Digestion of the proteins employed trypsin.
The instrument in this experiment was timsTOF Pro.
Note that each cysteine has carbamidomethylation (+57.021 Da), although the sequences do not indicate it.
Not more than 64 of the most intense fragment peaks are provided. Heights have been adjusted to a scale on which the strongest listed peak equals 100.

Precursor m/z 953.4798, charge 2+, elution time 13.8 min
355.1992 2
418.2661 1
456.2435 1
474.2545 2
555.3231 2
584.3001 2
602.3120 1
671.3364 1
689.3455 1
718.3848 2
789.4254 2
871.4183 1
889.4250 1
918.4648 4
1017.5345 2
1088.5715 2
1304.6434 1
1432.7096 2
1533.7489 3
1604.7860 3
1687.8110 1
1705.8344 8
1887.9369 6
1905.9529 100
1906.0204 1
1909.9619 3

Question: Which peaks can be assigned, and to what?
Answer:
mz,ion
355.1992,b4-H2O
418.2661,y4
456.2435,b5-H2O
474.2545,b5
555.3231,y5
584.3001,b6-H2O
602.3120,b6
671.3364,b7-H2O
689.3455,b7
718.3848,y6
789.4254,y7
871.4183,b9-H2O
889.4250,b9
918.4648,y8
1017.5345,y9
1088.5715,y10
1304.6434,y12
1432.7096,y13
1533.7489,y14
1604.7860,y15
1687.8110,y16-H2O
1705.8344,y16
1905.9529,p

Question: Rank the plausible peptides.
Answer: SITATQSEAVEAYHTAVK
Chance of being right: 99%

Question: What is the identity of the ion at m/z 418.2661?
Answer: Identity of m/z 418.2661: y4 - the last 4 residues (TAVK), charge 1+.